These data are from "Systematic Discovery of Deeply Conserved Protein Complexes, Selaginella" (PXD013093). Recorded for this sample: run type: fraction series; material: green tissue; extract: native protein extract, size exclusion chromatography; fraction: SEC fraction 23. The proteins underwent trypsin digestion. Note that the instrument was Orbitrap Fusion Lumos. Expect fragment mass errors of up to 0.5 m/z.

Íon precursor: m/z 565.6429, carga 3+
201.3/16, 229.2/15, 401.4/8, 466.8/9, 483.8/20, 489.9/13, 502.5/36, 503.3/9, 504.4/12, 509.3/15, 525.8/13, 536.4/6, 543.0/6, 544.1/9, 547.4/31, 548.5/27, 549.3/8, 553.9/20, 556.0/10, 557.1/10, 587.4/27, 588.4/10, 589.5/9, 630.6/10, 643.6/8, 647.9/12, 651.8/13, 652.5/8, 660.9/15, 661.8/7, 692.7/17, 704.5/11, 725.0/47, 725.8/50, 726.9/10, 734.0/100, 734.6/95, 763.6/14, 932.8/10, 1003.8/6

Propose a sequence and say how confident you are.
DIFQSLDLAW(kyn)TLLR
Conf.: 90%
Also possible: nothing close

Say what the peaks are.
201.3 a2 or y3^2; 229.2 b2; 401.4 y3; 466.8 b8^2; 502.5 y4; 503.3 y4 13C; 504.4 b4; 544.1 y9-18^2; 587.4 y10-18^2; 647.9 b11^2; 692.7 y5; 704.5 b6; 725.0 y12-18^2; 734.0 y12^2; 763.6 y6; 1003.8 b9